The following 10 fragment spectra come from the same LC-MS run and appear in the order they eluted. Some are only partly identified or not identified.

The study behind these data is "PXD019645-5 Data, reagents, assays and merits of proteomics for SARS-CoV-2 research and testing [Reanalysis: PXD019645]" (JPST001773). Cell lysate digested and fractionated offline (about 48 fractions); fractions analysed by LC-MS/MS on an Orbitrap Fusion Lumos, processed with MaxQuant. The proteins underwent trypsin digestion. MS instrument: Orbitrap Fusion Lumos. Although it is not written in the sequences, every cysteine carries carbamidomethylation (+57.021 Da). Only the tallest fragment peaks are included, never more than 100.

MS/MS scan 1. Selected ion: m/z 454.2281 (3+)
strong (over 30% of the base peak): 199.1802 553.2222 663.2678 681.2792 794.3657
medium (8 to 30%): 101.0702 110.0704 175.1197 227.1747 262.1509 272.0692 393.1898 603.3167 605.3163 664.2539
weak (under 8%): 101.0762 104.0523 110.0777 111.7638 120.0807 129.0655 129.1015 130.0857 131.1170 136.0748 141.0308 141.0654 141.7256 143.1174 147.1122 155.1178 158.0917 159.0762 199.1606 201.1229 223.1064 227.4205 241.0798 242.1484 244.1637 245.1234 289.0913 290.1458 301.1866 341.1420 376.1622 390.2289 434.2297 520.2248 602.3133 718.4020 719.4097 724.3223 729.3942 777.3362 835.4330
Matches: no peptide assigned

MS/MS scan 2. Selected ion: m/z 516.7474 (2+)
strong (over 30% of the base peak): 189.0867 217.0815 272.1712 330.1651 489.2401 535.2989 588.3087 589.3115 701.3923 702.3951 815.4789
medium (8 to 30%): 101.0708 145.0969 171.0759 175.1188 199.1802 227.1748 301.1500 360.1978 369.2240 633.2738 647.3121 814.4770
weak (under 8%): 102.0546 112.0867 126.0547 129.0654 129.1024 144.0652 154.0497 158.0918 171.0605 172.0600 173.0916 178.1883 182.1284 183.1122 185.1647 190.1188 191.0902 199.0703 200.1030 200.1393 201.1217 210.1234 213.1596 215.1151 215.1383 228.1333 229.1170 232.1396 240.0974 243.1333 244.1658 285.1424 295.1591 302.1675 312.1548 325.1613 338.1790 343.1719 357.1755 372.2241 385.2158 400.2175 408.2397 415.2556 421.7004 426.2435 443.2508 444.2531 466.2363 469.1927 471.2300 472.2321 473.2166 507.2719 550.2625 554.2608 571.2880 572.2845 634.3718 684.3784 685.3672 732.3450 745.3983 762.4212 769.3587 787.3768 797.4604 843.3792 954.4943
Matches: none found

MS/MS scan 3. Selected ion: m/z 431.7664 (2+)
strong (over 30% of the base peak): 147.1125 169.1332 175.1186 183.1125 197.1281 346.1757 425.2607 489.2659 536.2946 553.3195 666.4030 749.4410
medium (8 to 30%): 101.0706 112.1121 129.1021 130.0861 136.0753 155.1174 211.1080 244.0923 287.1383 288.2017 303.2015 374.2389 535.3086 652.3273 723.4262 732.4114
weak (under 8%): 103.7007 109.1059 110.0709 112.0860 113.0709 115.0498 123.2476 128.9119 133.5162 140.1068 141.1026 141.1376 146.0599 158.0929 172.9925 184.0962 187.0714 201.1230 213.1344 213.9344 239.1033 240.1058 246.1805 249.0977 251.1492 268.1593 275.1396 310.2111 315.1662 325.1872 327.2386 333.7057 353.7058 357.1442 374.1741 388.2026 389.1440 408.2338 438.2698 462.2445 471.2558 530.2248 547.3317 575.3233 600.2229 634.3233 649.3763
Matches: no confident match

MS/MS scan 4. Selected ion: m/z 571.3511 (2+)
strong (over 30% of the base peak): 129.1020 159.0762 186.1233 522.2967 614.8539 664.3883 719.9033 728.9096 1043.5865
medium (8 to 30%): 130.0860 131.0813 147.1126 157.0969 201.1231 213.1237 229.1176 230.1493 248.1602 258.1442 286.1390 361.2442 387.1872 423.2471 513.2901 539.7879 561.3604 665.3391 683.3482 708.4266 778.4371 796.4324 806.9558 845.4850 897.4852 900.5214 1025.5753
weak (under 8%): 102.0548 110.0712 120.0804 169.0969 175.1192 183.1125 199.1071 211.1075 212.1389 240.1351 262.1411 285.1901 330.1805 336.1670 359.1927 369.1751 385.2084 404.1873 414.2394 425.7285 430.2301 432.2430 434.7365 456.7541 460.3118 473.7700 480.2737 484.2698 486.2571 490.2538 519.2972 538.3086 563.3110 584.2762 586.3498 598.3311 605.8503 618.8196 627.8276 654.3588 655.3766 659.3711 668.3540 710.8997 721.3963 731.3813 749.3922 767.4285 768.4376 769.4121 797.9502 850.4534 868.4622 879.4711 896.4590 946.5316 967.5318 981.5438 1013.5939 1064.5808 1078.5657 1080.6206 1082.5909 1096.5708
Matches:
* KLLQNIGIDK - fair, 70%
Assignments: 147.1126 -> y1+, 262.1411 -> y2+, 432.2430 -> y4+, 659.3711 -> y6+, 900.5214 -> y8+, 1013.5939 -> y9+, 129.1020 -> y1-H2O+, 130.0860 -> y1-NH3+, 414.2394 -> y4-H2O+, 769.4121 -> y7-H2O+, 385.2084 -> y7-H2O++

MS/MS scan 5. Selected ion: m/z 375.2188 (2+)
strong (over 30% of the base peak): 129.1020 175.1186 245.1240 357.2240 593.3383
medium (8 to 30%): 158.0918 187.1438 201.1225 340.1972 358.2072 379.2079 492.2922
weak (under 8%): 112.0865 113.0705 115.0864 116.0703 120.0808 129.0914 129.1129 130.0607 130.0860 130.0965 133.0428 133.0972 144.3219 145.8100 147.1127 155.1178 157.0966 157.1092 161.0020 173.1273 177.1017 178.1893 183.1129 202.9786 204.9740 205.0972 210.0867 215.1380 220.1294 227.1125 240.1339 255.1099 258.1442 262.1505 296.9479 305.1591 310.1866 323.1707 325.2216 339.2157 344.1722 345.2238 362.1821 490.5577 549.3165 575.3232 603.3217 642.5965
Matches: unidentified

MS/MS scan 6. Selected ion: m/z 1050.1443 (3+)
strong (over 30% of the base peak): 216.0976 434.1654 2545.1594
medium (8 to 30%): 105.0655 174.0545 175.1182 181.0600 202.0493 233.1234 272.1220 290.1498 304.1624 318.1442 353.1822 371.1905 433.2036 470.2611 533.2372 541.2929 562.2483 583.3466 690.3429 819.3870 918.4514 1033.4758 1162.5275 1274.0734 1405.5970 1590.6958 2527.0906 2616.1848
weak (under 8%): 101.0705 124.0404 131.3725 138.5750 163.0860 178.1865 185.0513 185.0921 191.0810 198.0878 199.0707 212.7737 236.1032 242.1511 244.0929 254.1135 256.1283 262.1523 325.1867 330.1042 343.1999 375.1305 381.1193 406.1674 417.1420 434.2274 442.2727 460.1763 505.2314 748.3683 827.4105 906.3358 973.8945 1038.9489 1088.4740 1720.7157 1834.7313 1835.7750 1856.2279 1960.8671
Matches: unknown

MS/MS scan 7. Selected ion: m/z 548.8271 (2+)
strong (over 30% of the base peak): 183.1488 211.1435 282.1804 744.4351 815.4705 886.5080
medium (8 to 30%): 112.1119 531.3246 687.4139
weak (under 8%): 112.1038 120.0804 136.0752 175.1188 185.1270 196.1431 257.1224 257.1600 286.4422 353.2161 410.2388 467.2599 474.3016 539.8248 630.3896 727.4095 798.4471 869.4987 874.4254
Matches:
* LPAALQAASVR - fair, 80%
Assignments: 175.1188 -> y1+, 744.4351 -> y7+, 815.4705 -> y8+, 886.5080 -> y9+, 211.1435 -> b2+, 282.1804 -> b3+, 353.2161 -> b4+, 257.1600 -> y2-NH3+, 727.4095 -> y7-NH3+, 798.4471 -> y8-NH3+, 183.1488 -> a2+, 539.8248 -> p-H2O++, 185.1270 -> int AL

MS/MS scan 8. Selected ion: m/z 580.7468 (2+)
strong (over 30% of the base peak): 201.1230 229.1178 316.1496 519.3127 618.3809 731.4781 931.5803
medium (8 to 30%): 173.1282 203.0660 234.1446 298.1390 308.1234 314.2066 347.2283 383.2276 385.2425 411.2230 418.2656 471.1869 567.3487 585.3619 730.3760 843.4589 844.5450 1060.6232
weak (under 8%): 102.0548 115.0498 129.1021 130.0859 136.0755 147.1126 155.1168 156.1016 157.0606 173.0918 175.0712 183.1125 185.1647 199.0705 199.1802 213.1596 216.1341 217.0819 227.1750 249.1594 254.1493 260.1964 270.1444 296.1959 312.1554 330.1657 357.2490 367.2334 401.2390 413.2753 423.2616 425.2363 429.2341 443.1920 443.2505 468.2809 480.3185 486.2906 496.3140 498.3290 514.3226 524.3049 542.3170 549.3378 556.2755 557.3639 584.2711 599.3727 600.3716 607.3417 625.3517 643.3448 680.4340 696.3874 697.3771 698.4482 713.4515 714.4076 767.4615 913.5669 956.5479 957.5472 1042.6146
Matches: no reliable match

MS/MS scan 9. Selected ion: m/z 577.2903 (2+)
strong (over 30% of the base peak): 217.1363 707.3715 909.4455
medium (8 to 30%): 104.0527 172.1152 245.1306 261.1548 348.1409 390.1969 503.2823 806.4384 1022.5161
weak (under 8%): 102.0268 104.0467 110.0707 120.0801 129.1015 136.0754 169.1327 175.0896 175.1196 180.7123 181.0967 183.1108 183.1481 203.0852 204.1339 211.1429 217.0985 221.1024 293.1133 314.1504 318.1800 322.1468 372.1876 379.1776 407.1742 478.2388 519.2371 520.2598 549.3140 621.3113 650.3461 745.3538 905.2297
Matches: no confident match

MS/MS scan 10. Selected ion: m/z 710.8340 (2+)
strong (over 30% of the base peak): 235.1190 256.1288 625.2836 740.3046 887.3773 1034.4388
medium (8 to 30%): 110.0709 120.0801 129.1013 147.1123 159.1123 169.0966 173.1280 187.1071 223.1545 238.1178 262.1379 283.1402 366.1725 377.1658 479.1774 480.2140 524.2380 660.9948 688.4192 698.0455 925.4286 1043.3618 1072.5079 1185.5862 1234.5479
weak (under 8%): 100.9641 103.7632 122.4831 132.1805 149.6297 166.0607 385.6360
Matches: unknown